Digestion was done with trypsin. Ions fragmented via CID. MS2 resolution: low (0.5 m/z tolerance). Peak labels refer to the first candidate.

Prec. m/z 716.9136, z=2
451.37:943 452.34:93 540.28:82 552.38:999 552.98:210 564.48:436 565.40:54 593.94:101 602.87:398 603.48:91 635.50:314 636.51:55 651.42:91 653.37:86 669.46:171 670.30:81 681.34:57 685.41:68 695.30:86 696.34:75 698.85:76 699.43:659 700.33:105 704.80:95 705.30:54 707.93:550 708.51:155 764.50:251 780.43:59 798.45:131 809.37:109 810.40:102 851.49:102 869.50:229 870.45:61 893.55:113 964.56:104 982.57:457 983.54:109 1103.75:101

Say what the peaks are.
451.37	y_1
564.48	y_2
635.50	y_3
764.50	y_4
893.55	y_5
1103.75	y_7
552.38	y_7^2+
602.87	y_8^2+
540.28	b_5
669.46	b_6
798.45	b_7
869.50	b_8
982.57	b_9
593.94	y_8-H2O^2+
651.42	b_6-H2O
780.43	b_7-H2O
851.49	b_8-H2O
964.56	b_9-H2O
707.93	prec-H2O^2+
452.34	y_1 M+1
565.40	y_2 M+1
636.51	y_3 M+1
670.30	b_6 M+1
870.45	b_8 M+1
983.54	b_9 M+1

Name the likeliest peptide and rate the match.
VETPLEEAIK[TMTpro] - very high, 99%

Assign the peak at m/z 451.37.
The peak at m/z 451.37 is the ion y_1, which here means the last residue (K), charge 1+.